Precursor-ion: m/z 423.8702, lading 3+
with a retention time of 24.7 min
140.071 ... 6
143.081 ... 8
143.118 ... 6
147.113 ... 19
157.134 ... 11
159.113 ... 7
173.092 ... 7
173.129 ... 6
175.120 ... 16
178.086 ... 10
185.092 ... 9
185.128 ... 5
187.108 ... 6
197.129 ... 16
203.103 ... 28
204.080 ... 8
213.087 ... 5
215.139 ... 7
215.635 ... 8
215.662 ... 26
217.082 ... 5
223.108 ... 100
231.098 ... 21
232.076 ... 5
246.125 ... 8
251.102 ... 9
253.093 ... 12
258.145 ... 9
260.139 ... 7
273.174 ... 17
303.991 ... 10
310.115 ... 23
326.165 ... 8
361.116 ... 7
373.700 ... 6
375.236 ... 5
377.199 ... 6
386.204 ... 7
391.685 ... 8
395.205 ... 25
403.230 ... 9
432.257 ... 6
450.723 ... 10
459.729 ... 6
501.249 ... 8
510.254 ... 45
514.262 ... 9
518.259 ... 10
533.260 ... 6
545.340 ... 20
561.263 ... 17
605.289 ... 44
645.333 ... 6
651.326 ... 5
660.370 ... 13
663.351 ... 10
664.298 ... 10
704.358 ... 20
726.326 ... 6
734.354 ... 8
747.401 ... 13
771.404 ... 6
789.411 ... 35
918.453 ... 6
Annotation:
147.113	y1
203.103	int TE-28
213.087	int TE-18
223.108	a2
231.098	int TE
251.102	b2
258.145	y2-18
273.174	y4^2
386.204	y6-18^2
395.205	y6^2
432.257	y3
450.723	y7-18^2
459.729	y7^2
501.249	y8-18^2
510.254	y8^2
514.262	int EDLR
545.340	y4
660.370	y5
771.404	y6-18
789.411	y6
918.453	y7
Putative peptide: SYTEEDLREK
Certainty: 0.99
Modifications: none; Calculated mass: 1268.5885 Da; Mass error: +0.2 ppm; Matched intensity: 48%; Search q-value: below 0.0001; Protein match: RNA-binding protein 45 (RBM45, A0AAF6DMI1); Taxon: Bos taurus

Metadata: Sample from Bos taurus. Recorded for this sample: material: testes parenchyma. The digest was prepared with trypsin. Instrument and fragmentation method: Q Exactive, HCD.